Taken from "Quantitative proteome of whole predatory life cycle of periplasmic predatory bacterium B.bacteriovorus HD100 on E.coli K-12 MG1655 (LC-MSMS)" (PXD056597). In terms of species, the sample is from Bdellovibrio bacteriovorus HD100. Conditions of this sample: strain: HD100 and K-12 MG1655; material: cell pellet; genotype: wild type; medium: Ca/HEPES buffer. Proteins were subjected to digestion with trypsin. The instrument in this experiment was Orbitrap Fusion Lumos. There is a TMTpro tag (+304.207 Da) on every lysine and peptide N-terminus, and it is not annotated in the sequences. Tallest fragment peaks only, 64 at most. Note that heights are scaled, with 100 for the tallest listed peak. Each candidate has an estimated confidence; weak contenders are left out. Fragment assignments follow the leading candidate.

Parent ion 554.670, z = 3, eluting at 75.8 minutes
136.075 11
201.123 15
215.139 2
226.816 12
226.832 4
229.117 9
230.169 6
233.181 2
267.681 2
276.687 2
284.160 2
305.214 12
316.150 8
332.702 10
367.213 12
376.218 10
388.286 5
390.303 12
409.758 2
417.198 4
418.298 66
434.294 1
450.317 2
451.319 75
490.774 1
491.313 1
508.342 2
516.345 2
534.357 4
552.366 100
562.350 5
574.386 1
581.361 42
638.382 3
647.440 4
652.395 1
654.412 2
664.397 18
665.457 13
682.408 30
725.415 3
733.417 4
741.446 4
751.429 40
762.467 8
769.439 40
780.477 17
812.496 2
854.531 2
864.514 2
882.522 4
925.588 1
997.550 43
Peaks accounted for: 451.32 (y1 +K), 552.37 (y2 +T), 276.69 (y2^2), 665.46 (y3 +L), 780.48 (y4 +D), 418.30 (b1 +I), 581.36 (b2 +Y), 682.41 (b3 +T), 769.44 (b4 +S), 882.52 (b5 +L), 997.55 (b6 +D), 434.29 (y1-17), 534.36 (y2-18), 267.68 (y2-18^2), 647.44 (y3-18), 762.47 (y4-18), 664.40 (b3-18), 751.43 (b4-18), 864.51 (b5-18), 390.30 (a1), 654.41 (a3), 741.45 (a4), 854.53 (a5), 201.12 (int. SL), 215.14 (int. LT), 229.12 (int. LD), 316.15 (int. SLD), 417.20 (int. TSLD), 136.08 (Imm-Y), 305.21 (tag ion)
First choice: IYTSLDLTK
Match confidence: firm, 99%
Modified residues: only the fixed ones | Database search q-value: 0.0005 | From protein: Penicillin-binding protein 1A (mrcA, Q6MRC8) | Species: Bdellovibrio bacteriovorus | Precursor neutral mass: 1660.988 Da | Residues the ladder does not order: none